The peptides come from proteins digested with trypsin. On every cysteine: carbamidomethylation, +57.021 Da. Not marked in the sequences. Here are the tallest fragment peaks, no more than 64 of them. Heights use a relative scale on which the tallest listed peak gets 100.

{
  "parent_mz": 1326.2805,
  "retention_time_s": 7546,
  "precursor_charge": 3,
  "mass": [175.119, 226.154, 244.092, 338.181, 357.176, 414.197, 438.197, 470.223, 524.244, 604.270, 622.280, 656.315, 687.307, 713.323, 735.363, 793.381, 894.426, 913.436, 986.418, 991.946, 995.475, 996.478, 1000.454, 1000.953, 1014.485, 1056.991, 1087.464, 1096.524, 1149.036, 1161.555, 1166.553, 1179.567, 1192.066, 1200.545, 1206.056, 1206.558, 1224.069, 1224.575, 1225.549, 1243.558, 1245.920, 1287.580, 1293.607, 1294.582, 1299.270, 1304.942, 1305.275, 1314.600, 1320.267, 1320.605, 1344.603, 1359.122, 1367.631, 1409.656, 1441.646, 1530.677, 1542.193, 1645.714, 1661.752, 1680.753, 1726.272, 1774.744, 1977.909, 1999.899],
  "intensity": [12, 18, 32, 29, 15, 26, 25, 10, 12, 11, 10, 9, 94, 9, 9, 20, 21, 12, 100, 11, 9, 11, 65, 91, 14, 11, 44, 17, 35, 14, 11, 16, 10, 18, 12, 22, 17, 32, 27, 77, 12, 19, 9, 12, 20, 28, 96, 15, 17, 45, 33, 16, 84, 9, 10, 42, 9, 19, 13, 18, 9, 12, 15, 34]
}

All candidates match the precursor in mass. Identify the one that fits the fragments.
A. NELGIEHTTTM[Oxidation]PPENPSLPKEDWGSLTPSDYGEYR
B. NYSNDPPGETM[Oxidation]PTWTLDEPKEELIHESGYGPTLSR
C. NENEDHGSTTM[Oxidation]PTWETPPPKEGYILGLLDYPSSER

It's A: NELGIEHTTTM[Oxidation]PPENPSLPKEDWGSLTPSDYGEYR. Matching b and y ions: 32 for A, 1 for B and 2 for C.

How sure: confident, 99%
Fragment assignments: [(986.418, "y8"), (1305.275, "precursor-CH4SO+++ 13C"), (687.307, "y5"), (1000.953, "y17++ 13C"), (1367.631, "y24++"), (1243.558, "b11"), (1000.454, "y17++"), (1320.605, "precursor-NH3+++"), (1087.464, "y9"), (1530.677, "y13"), (1149.036, "y20++"), (1999.899, "y17"), (1344.603, "y12"), (1224.575, "b22++ 13C"), (244.092, "b2"), (338.181, "y2"), (1304.942, "precursor-CH4SO+++"), (1225.549, "b11-H2O"), (414.197, "b4"), (438.197, "int(PPEN)"), (1206.558, "y21++ 13C"), (894.426, "b8"), (793.381, "b7"), (1645.714, "y14"), (1287.580, "y11"), (226.154, "int(PK)"), (1680.753, "b15"), (1200.545, "y10"), (1224.069, "b22++"), (1096.524, "b10"), (1320.267, "precursor-H2O+++"), (1179.567, "b11-CH4SO"), (1359.122, "y24-NH3++"), (357.176, "b3"), (1977.909, "b18"), (524.244, "y4"), (175.119, "y1"), (1206.056, "y21++"), (1774.744, "y15"), (991.946, "y17-NH3++"), (996.478, "b9 13C"), (1056.991, "y18++"), (1166.553, "b21++"), (622.280, "b11++"), (470.223, "int(PKED)"), (995.475, "b9"), (1542.193, "y27++"), (713.323, "int(PKEDWG)")]